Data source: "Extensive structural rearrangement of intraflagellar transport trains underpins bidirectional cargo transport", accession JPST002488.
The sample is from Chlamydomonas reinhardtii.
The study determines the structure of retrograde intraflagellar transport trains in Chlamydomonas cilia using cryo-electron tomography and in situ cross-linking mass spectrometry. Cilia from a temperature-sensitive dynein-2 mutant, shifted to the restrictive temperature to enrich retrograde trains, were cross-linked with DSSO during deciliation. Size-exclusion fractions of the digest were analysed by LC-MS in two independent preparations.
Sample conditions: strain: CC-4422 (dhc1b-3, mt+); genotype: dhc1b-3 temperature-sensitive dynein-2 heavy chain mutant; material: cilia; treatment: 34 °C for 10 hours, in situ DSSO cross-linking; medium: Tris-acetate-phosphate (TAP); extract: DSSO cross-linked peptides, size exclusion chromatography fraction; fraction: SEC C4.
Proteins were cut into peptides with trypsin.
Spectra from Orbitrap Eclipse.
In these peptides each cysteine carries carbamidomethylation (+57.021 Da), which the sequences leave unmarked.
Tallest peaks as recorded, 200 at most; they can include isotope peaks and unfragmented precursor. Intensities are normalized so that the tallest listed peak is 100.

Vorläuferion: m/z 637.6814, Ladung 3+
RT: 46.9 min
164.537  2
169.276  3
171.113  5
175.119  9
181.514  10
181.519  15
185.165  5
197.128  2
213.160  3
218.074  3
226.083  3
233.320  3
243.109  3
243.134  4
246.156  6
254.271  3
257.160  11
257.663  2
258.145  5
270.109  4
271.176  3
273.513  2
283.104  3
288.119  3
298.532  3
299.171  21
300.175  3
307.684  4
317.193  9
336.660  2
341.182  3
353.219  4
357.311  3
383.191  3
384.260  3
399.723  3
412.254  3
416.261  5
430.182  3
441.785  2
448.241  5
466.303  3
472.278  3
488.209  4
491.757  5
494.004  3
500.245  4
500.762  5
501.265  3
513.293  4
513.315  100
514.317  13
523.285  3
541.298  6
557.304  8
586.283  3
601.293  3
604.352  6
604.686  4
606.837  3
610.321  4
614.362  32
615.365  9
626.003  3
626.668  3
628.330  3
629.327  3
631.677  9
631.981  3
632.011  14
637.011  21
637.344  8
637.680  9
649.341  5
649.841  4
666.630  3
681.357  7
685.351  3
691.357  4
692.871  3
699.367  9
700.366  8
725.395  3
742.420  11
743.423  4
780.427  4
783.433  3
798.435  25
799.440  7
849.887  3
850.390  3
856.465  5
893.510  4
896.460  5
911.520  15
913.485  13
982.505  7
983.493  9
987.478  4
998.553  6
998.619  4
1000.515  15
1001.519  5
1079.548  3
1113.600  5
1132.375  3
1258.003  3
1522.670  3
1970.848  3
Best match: LGQLESAVLSGNQTPVAAR, almost certain
PTMs: none | Calculated mass: 1910.0221 Da | Explained intensity: 72% | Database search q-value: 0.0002 | Protein match: Kinesin motor domain-containing protein (CHLRE_19g750197v5, A0A2K3CNE1) | Location: 744-762 | Taxon: Chlamydomonas reinhardtii | Observed mass: 1910.022 Da | Residues the ladder does not order: L1-G2
Annotated peaks:
ion	m/z
b2	171.113
y1	175.119
internal VL-CO	185.165
internal PV	197.128
internal VL	213.160
internal NQ	243.109
internal LE	243.134
y2	246.156
y5^2	257.160
y5^2 M+1	257.663
internal SAV	258.145
internal ESA-H2O	270.109
a3	271.176
internal ESA	288.119
b3	299.171
b3 M+1	300.175
y6^2	307.684
y3	317.193
a4	384.260
b4	412.254
y4	416.261
y9-H2O^2	448.241
y10-H2O^2	491.757
y10^2	500.762
y10^2 M+1	501.265
y5	513.315
y5 M+1	514.317
b5-H2O	523.285
b5	541.298
y11^2	557.304
y12^2	606.837
b6-H2O	610.321
y6	614.362
y6 M+1	615.365
b6	628.330
precursor-H2O^3	631.677
precursor-NH3^3	632.011
precursor^3	637.680
b7-H2O	681.357
b7	699.367
b7 M+1	700.366
y7-NH3	725.395
y7	742.420
y7 M+1	743.423
b8-H2O	780.427
b8	798.435
b8 M+1	799.440
y8	856.465
b9-H2O	893.510
y9-NH3	896.460
b9	911.520
y9	913.485
y10-H2O	982.505
y10-NH3	983.493
b10	998.553
y10	1000.515
y10 M+1	1001.519
y11	1113.600